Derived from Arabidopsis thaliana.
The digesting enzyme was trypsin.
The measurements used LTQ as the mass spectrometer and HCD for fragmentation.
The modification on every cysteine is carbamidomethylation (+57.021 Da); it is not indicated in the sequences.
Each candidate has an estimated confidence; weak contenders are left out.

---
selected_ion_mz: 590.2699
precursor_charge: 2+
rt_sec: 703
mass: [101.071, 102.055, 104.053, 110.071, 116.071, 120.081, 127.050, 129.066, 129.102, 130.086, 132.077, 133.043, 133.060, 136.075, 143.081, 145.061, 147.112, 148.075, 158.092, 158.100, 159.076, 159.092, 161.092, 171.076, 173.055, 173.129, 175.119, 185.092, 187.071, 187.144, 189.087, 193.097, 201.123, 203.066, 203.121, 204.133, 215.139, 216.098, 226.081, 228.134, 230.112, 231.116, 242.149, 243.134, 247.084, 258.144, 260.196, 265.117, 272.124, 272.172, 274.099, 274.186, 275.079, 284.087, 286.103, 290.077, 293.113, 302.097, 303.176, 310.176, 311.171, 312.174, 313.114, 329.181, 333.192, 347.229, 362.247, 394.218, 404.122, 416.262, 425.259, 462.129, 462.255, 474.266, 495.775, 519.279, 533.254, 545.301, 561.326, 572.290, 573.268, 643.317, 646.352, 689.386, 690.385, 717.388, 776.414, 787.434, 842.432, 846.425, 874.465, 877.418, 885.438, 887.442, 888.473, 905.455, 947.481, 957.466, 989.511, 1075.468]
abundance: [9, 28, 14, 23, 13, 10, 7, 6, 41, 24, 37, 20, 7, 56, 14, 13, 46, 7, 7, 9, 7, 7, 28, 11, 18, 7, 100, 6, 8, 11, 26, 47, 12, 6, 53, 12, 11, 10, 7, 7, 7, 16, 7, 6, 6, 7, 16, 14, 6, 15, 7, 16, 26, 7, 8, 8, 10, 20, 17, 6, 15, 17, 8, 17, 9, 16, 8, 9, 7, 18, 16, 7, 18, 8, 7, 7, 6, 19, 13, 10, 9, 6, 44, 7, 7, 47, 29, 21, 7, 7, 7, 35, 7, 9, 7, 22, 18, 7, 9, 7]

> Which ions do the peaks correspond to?
147.11 is y1; 260.20 is y2; 347.23 is y3; 462.26 is y4; 561.33 is y5; 689.39 is y6; 776.41 is y7; 905.46 is y8; 275.08 is b2; 404.12 is b3; 129.10 is y1-H2O; 130.09 is y1-NH3; 887.44 is y8-H2O; 247.08 is a2; 101.07 is imm. Q; 102.06 is imm. E; 133.04 is imm. C(cam)

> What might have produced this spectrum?
1. NCESQVDSLK (prob. 99%)